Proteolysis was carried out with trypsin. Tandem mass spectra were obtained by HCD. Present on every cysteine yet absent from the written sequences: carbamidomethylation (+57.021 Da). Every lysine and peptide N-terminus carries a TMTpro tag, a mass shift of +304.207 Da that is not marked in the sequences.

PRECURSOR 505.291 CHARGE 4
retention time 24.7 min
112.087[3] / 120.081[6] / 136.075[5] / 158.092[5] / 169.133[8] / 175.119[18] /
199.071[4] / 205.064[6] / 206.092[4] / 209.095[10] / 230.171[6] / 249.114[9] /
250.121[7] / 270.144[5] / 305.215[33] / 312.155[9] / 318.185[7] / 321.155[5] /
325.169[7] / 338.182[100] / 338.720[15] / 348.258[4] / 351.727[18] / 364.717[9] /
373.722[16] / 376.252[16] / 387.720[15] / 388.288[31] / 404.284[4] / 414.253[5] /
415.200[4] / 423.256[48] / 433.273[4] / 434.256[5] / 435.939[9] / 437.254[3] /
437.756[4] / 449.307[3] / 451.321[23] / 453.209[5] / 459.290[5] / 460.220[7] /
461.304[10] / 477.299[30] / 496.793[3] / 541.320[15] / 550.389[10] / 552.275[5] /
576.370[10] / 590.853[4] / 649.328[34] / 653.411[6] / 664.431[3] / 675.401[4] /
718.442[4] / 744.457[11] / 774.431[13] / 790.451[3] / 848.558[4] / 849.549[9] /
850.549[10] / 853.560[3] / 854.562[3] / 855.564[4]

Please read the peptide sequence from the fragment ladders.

Precursor m/z 505.291, charge 4+, neutral mass 2017.135 Da.

y ions: C-terminus first, starting mass water plus a proton (19.018):
y1 175.119: +156.101 = R
y2 338.182: +163.063 = Y
y3 453.209: +115.027 = D
y4 552.275: +99.066 = V
y5 649.328: +97.053 = P
From the last y ion to the whole peptide (MH+): 1368.81 = a gap, left open

b ladder, read from the N-terminal end, beginning with a proton (1.007):
b1 376.252: +375.245 = A with the terminal +304.21
b2 477.299: +101.047 = T
b3 576.370: +99.071 = V

From b 576.370, y 649.328 and the neutral mass: 793.45 = a gap, left open

The steps fix ATV{793.45}PVDYR, where a mass stands for residues that they leave open.

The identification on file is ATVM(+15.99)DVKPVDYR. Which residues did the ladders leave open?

M(+15.99)DVK(+304.21) weighs 793.433, for the gap of 793.45.
The peptide's calculated mass is 2017.116 Da.

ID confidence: 0.90
Fragment assignments:
mz,ion
175.119,y1
338.182,y2
453.209,y3
552.275,y4
649.328,y5
325.169,y5^2+
541.320,y6^2+
590.853,y7^2+
376.252,b1
477.299,b2
576.370,b3
158.092,y1-17
321.155,y2-17
459.290,b2-18
774.431,b5-64
348.258,a1
449.307,a2
312.155,int PVD
744.457,int DVKP
112.087,imm(R-17)
136.075,imm(Y)
305.215,tag ion